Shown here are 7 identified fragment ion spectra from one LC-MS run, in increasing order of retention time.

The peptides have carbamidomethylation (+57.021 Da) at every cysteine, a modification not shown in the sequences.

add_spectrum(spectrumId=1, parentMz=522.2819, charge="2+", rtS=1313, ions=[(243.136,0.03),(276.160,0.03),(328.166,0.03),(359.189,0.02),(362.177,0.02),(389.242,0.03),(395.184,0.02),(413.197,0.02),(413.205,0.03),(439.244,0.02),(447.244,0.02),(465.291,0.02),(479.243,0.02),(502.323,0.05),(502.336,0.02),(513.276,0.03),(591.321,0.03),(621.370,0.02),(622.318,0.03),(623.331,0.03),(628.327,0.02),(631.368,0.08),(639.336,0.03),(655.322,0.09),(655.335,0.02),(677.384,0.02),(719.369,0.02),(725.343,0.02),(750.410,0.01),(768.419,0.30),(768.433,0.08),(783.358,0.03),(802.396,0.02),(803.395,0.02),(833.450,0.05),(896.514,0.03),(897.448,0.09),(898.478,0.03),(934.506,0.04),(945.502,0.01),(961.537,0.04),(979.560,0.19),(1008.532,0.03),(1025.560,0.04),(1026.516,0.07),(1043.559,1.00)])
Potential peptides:
#1 M[+15.9949]KHEILEK (confident, 99%)
Fragment matches: y2+ at 276.16 | b5++ at 328.17 | y3+ at 389.24 | b3-H2O+ at 395.18 | b3+ at 413.20 | y4+ at 502.32 | precursor-H2O++ at 513.28 | y5+ at 631.37 | b5+ at 655.32 | b6-H2O+ at 750.41 | b6+ at 768.42 | b7-CH4SO+ at 833.45 | y7+ at 896.51 | b7+ at 897.45 | precursor+ at 1043.56

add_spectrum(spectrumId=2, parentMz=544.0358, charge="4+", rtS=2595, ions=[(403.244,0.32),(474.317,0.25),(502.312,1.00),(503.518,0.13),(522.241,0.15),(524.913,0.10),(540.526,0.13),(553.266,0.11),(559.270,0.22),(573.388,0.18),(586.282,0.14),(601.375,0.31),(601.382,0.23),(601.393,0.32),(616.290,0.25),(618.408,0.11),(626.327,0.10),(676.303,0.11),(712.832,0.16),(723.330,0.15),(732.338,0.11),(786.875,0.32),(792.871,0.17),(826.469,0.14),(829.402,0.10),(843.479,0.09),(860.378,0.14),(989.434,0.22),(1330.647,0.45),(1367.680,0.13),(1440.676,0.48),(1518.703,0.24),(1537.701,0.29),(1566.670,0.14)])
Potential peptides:
#1 RVFVVNQVNKEGQFDEHK (fairly confident, 90%)
Fragment matches: b3+ at 403.24 | a4+ at 474.32 | b4+ at 502.31 | y13+++ at 524.91 | y9++ at 559.27 | a5+ at 573.39 | b5+ at 601.38 | y10++ at 616.29 | y13++ at 786.88 | b7-NH3+ at 826.47 | b7+ at 843.48 | y7+ at 860.38 | y8+ at 989.43 | y11+ at 1330.65 | y12-H2O+ at 1440.68

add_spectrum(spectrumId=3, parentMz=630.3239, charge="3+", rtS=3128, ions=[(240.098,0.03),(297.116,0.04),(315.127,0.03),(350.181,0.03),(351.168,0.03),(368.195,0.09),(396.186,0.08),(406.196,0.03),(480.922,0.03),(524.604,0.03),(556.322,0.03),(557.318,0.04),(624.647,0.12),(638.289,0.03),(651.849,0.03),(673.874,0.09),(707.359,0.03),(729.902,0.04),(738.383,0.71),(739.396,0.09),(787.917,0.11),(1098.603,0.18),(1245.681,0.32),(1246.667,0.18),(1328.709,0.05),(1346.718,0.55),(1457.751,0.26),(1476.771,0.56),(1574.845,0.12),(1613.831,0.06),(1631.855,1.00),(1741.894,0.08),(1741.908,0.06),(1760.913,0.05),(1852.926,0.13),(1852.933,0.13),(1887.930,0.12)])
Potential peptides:
#1 EQGVETFSGEIRPGQVR (fairly confident, 90%)
Fragment matches: b2-H2O+ at 240.10 | b3-H2O+ at 297.12 | b3+ at 315.13 | b4-H2O+ at 396.19 | y5+ at 556.32 | precursor-NH3+++ at 624.65 | y12++ at 673.87 | y13++ at 738.38 | y14++ at 787.92 | y10+ at 1098.60 | y11+ at 1245.68 | y12-H2O+ at 1328.71 | y12+ at 1346.72 | y13-H2O+ at 1457.75 | y14+ at 1574.85 | y15-H2O+ at 1613.83 | y15+ at 1631.86 | y16-H2O+ at 1741.89

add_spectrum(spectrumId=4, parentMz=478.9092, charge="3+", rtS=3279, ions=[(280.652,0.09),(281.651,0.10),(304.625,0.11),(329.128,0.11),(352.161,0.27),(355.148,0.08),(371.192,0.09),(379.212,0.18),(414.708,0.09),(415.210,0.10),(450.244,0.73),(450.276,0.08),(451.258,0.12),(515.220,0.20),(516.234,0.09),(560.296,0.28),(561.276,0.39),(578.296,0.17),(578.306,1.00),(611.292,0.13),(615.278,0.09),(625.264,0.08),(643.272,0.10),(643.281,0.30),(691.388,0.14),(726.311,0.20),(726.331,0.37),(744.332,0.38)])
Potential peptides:
#1 DVHYQTLQAFGR (confident, 99%)
Fragment matches: b3+ at 352.16 | y3+ at 379.21 | y4+ at 450.24 | b4+ at 515.22 | y5-NH3+ at 561.28 | y5+ at 578.31 | b5-H2O+ at 625.26 | b5+ at 643.28 | y6+ at 691.39 | b6-H2O+ at 726.31 | b6+ at 744.33

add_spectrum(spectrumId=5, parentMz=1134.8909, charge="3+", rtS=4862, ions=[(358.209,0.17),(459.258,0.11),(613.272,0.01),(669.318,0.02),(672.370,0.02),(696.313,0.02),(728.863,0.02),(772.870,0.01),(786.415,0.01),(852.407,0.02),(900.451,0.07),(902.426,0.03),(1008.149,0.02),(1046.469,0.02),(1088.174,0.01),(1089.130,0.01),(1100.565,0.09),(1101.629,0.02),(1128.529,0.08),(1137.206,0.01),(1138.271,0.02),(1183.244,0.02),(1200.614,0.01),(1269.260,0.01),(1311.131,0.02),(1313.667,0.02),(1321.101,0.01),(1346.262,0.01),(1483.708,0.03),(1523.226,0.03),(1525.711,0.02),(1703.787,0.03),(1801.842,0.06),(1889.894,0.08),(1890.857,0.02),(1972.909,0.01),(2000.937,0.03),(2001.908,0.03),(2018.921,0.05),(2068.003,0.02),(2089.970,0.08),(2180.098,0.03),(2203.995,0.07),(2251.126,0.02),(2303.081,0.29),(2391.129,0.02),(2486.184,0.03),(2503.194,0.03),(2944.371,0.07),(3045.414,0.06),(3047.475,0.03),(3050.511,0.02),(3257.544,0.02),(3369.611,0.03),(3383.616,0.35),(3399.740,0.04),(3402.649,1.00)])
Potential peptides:
#1 MAVHDAASSNPAALFGYVSEANVSINNNVTPNK (fairly confident, 90%)
Fragment matches: y3+ at 358.21 | y4+ at 459.26 | y6+ at 672.37 | b7+ at 696.31 | y7+ at 786.42 | b17++ at 852.41 | y8+ at 900.45 | y10+ at 1100.57 | y12+ at 1313.67 | b15+ at 1483.71 | b30++ at 1523.23 | b17+ at 1703.79 | b19+ at 1889.89 | b20-H2O+ at 2000.94 | b20-NH3+ at 2001.91 | b20+ at 2018.92 | b21+ at 2089.97 | y20+ at 2180.10 | b22+ at 2204.00 | y21+ at 2251.13 | b23+ at 2303.08 | b25-NH3+ at 2486.18 | b25+ at 2503.19 | b29+ at 2944.37 | b30+ at 3045.41 | precursor+ at 3402.65

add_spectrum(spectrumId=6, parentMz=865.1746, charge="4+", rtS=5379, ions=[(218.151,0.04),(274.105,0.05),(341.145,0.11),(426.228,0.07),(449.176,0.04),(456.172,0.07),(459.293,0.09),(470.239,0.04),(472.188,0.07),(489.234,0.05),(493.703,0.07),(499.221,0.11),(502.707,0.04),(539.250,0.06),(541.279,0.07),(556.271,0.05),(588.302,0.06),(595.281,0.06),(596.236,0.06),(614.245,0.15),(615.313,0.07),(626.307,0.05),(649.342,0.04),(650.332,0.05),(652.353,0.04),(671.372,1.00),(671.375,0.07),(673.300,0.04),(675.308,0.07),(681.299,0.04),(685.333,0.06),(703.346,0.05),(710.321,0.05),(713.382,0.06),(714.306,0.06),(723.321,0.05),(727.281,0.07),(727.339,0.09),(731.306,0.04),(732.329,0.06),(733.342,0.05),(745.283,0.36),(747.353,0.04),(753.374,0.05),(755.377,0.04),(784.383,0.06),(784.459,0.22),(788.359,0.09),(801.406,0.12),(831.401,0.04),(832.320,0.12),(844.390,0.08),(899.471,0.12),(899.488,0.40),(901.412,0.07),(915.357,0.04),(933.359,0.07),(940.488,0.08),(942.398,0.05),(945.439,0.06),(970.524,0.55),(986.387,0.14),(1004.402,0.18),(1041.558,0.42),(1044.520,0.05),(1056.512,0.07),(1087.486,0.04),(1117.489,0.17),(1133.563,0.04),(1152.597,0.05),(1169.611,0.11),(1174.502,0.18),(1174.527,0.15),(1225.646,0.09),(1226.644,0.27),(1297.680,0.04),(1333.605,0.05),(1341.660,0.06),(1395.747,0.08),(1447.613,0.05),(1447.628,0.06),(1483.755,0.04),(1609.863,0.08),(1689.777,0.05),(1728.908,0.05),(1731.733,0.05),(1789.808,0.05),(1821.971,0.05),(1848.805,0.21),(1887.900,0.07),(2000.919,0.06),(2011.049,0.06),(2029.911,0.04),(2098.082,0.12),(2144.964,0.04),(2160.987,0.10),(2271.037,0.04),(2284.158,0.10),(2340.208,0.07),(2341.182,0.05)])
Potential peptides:
#1 SADPQDMSTALGWSTSNVVNVAGQAADLPDAAVAK (confident, 99%)
Fragment matches: y2+ at 218.15 | b3+ at 274.11 | DPQ internal at 341.15 | DPQD internal at 456.17 | y5+ at 459.29 | PQDM internal at 472.19 | b5+ at 499.22 | b6-H2O+ at 596.24 | b6+ at 614.25 | y14++ at 649.34 | y7+ at 671.37 | b7-H2O+ at 727.28 | b7+ at 745.28 | y8+ at 784.46 | b8+ at 832.32 | y9+ at 899.49 | b9-H2O+ at 915.36 | b9+ at 933.36 | y10+ at 970.52 | b10-H2O+ at 986.39 | b10+ at 1004.40 | y11+ at 1041.56 | b11+ at 1117.49 | y12-NH3+ at 1152.60 | y12+ at 1169.61 | b12+ at 1174.50 | y13+ at 1226.64 | y14+ at 1297.68 | b14+ at 1447.61 | y17+ at 1609.86 | b17-H2O+ at 1731.73 | b18+ at 1848.81 | y21+ at 2011.05 | y22+ at 2098.08 | b21+ at 2160.99 | b23-H2O+ at 2271.04 | y23+ at 2284.16 | y24+ at 2341.18

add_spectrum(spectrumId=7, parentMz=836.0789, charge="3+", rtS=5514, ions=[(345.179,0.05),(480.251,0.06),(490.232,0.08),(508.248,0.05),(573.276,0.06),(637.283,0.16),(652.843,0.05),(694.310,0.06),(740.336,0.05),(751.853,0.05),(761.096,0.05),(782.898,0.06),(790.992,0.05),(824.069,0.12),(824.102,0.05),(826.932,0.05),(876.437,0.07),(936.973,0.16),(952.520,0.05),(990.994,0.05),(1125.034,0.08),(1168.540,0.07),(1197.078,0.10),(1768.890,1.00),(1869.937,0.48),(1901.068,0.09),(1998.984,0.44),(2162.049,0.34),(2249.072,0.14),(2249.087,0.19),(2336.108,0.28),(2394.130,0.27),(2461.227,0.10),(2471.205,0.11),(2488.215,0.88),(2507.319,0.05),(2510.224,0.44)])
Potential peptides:
#1 IGSSYETPGLTGLSHALEHMMFK (fairly confident, 90%)
Fragment matches: b4+ at 345.18 | b5-H2O+ at 490.23 | b5+ at 508.25 | b6+ at 637.28 | y16-NH3++ at 876.44 | y18-H2O++ at 990.99 | y20++ at 1125.03 | y22++ at 1197.08 | y16+ at 1768.89 | y17+ at 1869.94 | y18+ at 1998.98 | y19+ at 2162.05 | y20+ at 2249.07 | y21+ at 2336.11

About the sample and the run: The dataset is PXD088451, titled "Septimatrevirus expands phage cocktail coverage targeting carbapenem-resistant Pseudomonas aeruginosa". Proteins extracted in SDT buffer at 95°C, FASP digestion with trypsin, peptides extracted with formic acid/acetonitrile into PEG-preloaded vials; nanoLC (RSLC, 2-column, 108 min) DDA on timsTOF HT. Proteins were digested with trypsin. The mass spectrometer was timsTOF HT.